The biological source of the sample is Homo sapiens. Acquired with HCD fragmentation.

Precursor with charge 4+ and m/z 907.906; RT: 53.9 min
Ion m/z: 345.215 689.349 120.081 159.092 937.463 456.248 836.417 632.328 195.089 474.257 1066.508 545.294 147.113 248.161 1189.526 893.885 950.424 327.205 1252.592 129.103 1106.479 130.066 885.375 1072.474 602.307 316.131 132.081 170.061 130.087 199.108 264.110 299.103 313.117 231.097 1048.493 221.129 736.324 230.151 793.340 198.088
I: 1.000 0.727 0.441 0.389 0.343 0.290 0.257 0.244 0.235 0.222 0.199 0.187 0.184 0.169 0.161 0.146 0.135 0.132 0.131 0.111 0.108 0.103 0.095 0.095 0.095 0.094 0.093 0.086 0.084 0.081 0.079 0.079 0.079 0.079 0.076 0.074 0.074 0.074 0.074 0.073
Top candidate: GHSYQNSGLDHFQNSNIDQSFWETFGSAEPTK (99%)
Calculated mass: 3627.5927 Da | Cleavages seen: 16 of 31 | From protein: ADP-ribosylation factor GTPase-activating protein 1 (ARFGAP1, Q8N6T3) | Measured neutral mass: 3627.595 Da | Residues the ladder does not order: G1-H2, S3-Q13, S15-N16, D18-F21
Marked peaks: 120.081 = Imm-F, 129.103 = y1-H2O, 130.087 = y1-NH3, 147.113 = y1, 159.092 = Imm-W, 195.089 = b2, 199.108 = int. PT, 230.151 = y2-H2O, 231.097 = int. ET, 248.161 = y2, 264.110 = b3-H2O, 316.131 = int. WE, 327.205 = y3-H2O, 345.215 = y3, 456.248 = y4-H2O, 474.257 = y4, 545.294 = y5, 632.328 = y6, 689.349 = y7, 736.324 = b13²⁺, 793.340 = b14²⁺, 836.417 = y8, 885.375 = b16-NH3²⁺, 893.885 = b16²⁺, 937.463 = y9, 950.424 = b17²⁺, 1048.493 = y10-H2O, 1066.508 = y10, 1106.479 = b20-H2O²⁺, 1252.592 = y11